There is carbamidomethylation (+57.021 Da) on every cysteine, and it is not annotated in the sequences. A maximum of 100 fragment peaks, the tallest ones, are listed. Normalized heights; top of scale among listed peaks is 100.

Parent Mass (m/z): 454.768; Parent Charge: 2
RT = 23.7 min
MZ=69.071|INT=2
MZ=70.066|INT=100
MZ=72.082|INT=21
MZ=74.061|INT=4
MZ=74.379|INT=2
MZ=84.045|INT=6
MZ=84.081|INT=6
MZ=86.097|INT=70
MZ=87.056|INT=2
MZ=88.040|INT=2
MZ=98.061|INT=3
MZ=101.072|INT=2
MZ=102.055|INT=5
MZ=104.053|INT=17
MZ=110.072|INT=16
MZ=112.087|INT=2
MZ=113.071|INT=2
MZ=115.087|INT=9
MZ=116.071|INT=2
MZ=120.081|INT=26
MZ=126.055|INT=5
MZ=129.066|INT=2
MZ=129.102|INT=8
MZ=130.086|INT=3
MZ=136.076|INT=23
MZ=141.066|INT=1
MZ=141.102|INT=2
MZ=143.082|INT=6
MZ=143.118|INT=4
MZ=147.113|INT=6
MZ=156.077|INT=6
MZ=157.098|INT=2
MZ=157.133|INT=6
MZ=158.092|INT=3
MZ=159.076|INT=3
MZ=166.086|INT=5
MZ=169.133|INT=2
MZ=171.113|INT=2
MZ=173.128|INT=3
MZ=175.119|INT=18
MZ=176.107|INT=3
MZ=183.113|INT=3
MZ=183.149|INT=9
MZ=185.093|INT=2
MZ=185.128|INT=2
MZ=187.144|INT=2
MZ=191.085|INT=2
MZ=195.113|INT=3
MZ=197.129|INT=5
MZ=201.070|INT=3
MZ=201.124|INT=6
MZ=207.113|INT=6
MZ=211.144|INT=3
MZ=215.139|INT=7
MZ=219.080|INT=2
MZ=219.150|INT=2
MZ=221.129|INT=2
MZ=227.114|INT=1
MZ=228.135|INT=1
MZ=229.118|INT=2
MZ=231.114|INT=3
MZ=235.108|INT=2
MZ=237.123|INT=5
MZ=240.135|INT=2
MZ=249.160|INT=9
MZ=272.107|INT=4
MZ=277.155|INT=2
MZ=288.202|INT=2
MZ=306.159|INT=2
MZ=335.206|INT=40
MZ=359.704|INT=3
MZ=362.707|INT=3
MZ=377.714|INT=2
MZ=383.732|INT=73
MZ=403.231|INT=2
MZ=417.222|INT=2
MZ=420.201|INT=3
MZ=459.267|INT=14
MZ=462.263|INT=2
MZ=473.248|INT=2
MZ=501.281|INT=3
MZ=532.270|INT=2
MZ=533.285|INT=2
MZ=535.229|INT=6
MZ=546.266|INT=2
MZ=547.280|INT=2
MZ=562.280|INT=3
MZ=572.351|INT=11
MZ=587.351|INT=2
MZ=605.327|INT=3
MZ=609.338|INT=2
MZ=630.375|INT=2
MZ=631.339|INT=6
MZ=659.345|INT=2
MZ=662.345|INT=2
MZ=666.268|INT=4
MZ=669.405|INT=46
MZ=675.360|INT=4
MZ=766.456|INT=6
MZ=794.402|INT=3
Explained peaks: 70.066: Imm-P, 86.097: Imm-L/I, 87.056: Imm-N, 112.087: Imm-R-NH3, 115.087: a2+, 143.082: b2+, 143.118: int. IG-CO, 158.092: y1-NH3+, 171.113: int. IG, 175.119: y1+, 183.149: int. PI-CO, 195.113: int. PP, 211.144: int. PI, 228.135: int. NL, 240.135: b3+, 288.202: y2+, 335.206: y6++, 383.732: y7++, 459.267: y4+, 572.351: y5+, 669.405: y6+, 766.456: y7+
Possible identities:
1. AAPPIGNLR (prob. 0.98)
Modifications: none
Backbone bonds with an ion: 6 of 8
Order not shown by the fragments: G6-N7

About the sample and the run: Enzymatic digestion was performed using trypsin. Fragmentation: HCD.